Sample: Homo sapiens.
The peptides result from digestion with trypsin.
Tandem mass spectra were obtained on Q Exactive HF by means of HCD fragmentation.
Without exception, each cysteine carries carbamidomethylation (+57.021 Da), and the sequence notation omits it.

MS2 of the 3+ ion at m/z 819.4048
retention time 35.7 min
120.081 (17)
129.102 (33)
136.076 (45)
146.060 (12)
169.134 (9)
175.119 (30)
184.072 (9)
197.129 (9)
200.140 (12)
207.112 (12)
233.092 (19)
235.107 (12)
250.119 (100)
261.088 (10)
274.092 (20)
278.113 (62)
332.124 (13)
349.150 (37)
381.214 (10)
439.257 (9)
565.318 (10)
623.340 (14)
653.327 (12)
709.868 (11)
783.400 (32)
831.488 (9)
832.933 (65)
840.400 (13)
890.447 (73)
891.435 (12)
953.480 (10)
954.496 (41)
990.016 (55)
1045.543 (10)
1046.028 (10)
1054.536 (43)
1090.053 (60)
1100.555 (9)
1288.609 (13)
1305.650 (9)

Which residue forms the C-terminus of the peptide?
R, arginine.

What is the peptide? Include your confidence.
NYAEAKDVFLGMFLYEYARR - secure

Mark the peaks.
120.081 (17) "imm F"
129.102 (33) "?"
136.076 (45) "imm Y"
146.060 (12) "?"
169.134 (9) "?"
175.119 (30) "y_1"
184.072 (9) "?"
197.129 (9) "?"
200.140 (12) "internal AK"
207.112 (12) "internal YA-28"
233.092 (19) "?"
235.107 (12) "internal YA"
250.119 (100) "a_2"
261.088 (10) "b_2-17"
274.092 (20) "?"
278.113 (62) "b_2"
332.124 (13) "b_3-17"
349.150 (37) "b_3"
381.214 (10) "?"
439.257 (9) "?"
565.318 (10) "y_4"
623.340 (14) "?"
653.327 (12) "y_10(2+)"
709.868 (11) "y_11(2+)"
783.400 (32) "y_12(2+)"
831.488 (9) "?"
832.933 (65) "y_13(2+)"
840.400 (13) "y_6-17"
890.447 (73) "y_14(2+)"
891.435 (12) "?"
953.480 (10) "y_7-17"
954.496 (41) "y_15(2+)"
990.016 (55) "y_16(2+)"
1045.543 (10) "?"
1046.028 (10) "y_17-17(2+)"
1054.536 (43) "y_17(2+)"
1090.053 (60) "y_18(2+)"
1100.555 (9) "y_8-17"
1288.609 (13) "y_10-17"
1305.650 (9) "y_10"

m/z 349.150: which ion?
That peak, m/z 349.150, is b_3: the first 3 residues (NYA), charge 1+.

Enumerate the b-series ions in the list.
b2 and b3.

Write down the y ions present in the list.
y1, y4, y10, y11, y12, y13, y14, y15, y16, y17 and y18.